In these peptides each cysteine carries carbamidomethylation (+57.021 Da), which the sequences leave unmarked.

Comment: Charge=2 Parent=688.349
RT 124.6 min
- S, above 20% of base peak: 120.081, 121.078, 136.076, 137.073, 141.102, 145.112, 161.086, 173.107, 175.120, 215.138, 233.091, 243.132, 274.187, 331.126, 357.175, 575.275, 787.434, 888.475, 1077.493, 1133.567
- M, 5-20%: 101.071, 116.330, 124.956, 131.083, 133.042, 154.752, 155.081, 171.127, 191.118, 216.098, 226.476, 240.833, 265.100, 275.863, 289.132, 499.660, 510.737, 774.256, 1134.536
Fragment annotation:
175.120,y1
215.138,a2
243.132,b2
274.187,y2
357.175,b3
575.275,y5
787.434,y7
888.475,y8
1133.567,y10
Top candidate: IENMTVLGEDVR
Est. probability: 0.99
Elemental formula: C57H98N16O21S
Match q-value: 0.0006
Observed mass: 1374.683 Da

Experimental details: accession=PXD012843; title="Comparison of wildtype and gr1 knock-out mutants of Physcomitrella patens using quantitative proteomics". organism=Physcomitrium patens. Sample details: material: protonema; treatment: low light; mixed genotypes: wild type background (plastid roGFP2 sensor line) and gr1 knockout. Protease: trypsin. The instrument was Q Exactive, and the fragmentation method was HCD.